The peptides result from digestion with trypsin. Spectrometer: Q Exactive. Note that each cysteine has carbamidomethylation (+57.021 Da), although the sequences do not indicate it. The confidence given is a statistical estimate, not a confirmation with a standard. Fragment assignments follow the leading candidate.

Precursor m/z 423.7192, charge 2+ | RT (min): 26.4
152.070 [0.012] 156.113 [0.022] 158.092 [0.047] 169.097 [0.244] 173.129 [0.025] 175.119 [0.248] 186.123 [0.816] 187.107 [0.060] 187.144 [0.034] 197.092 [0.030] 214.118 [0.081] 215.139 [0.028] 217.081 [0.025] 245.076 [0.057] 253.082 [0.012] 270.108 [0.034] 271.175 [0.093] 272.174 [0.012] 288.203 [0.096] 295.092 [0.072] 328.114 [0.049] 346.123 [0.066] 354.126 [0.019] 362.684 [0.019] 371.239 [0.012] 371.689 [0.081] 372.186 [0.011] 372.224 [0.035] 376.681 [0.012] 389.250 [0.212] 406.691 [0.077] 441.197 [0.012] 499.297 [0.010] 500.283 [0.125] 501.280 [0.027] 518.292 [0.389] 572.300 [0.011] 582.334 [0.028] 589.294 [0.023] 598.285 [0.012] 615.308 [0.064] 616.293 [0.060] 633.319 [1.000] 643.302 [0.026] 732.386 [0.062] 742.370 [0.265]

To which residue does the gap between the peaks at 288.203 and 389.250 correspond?
Subtraction gives 101.047, which matches the residue mass of threonine (T) (101.048).

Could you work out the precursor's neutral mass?
845.424 Da = 2 × (m/z − 1.00728).

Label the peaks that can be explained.
y1 +R: 175.119
y2 +L: 288.203
y3 +T: 389.250
y4 +E: 518.292
y5 +D: 633.319
y6 +V: 732.386
b2 +NV: 214.118
y1-NH3: 158.092
y2-NH3: 271.175
y3-H2O: 371.239
y3-NH3: 372.224
y4-H2O: 500.283
y5-H2O: 615.308
y5-NH3: 616.293
b2-NH3: 197.092
a2: 186.123
internal TL-CO: 187.144
internal TL: 215.139
internal DE-CO: 217.081
internal DE: 245.076
internal DET-H2O: 328.114
internal DET: 346.123

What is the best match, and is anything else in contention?
NVDETLR
Match confidence: 0.99

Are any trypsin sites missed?
No missed sites.